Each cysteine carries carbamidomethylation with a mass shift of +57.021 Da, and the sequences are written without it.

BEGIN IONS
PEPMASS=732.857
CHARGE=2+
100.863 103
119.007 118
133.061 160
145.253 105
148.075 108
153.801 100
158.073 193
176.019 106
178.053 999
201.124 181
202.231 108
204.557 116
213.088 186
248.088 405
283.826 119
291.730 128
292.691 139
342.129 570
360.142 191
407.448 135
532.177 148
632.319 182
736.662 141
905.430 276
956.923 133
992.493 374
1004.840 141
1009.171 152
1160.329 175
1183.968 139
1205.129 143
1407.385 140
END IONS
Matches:
#1 ETEISLKDSTLDN [0.90]
PTMs: none
Molecular formula: C60H101N15O27
Calculated mass: 1463.6991 Da
Intensity explained: 29%
Bond coverage: 4 of 12
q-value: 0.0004
Source protein: PC4 and SFRS1-interacting protein (PSIP1, O75475)
Position in protein: 518-530
Protein's organism: Homo sapiens
Neutral mass: 1463.699 Da
Order taken from the database: E1-E3, S5-L11
Fragment assignments:
mz,ion
133.061,y1
213.088,b2-18
248.088,y2
342.129,b3-18
360.142,b3
992.493,y9

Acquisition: Organism of origin: Homo sapiens. Recorded for this sample: strain: HEK293; material: nuclear extract; extract: biotinylated RNA oligonucleotide pull-down. Digestion protease: trypsin. Which instrument? Q Exactive. Charge deconvolution was applied to those fragments whose charge was readable.